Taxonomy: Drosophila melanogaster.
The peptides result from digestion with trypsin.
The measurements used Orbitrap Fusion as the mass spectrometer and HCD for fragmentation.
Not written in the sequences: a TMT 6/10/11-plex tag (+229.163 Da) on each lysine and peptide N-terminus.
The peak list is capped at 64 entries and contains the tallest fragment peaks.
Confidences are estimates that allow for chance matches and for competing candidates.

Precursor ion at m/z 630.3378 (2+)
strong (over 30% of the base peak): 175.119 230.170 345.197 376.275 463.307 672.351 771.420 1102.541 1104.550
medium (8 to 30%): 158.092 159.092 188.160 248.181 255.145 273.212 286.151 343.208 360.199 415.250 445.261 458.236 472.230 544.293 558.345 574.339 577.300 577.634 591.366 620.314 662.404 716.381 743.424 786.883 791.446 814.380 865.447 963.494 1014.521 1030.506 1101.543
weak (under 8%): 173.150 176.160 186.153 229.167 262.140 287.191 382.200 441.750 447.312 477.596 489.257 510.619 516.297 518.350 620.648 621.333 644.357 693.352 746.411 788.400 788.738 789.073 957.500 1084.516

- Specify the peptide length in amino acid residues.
  9 residues.

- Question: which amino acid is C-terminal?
  It is arginine (R).

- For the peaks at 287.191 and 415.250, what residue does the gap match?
  The spacing of 128.059 matches glutamine (Q), whose residue mass is 128.059.

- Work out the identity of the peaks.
  175.119 (y1); 489.257 (y4); 716.381 (y6); 287.191 (b1); 415.250 (b2); 544.293 (b3); 672.351 (b4); 771.420 (b5); 957.500 (b6); 1014.521 (b7); 158.092 (y1-NH3); 286.151 (y3-NH3); 472.230 (y4-NH3); 516.297 (a3); 644.357 (a4); 743.424 (a5); 621.333 (p-H2O++); 159.092 (imm. W); 230.170 (intact tag)

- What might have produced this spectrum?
  1. GQEQVWGAR (firm, 99%)

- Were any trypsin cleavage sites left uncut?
  No, none.